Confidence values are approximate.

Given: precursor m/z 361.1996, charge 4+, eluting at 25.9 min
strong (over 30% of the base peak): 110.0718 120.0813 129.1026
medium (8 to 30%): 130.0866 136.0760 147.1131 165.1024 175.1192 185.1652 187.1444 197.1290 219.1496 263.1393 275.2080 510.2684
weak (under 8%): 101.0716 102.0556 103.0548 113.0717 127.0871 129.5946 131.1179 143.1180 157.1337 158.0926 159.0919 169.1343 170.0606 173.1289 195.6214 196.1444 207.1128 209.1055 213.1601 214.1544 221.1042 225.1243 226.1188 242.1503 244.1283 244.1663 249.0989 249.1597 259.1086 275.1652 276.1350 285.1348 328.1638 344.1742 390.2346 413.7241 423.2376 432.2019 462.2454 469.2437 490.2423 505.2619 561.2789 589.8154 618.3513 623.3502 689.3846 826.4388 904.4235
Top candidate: VFQLQHAIDDKK (90%)
Modifications: none; Elemental formula: C65H104N18O19; Calculated monoisotopic mass: 1440.7725 Da; Share of listed intensity explained: 58%; Bond coverage: 7 of 11; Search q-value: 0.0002; Observed mass: 1440.769 Da
Interpreted peaks:
ion	m/z
imm Q	101.0716
imm H	110.0718
imm F	120.0813
y1-18	129.1026
y2-17^2	129.5946
y1-17	130.0866
y1	147.1131
y3^2	195.6214
int. HA	209.1055
int. QL-28	214.1544
a2	219.1496
int. QL	242.1503
y4-18^2	244.1283
y2	275.2080
int. FQ	276.1350
y3	390.2346
y7^2	413.7241
y8-17^2	469.2437
y4	505.2619
y10-17^2	589.8154
y5	618.3513
y6	689.3846
y7	826.4388

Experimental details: The protease here was trypsin. Tandem mass spectra were obtained by HCD.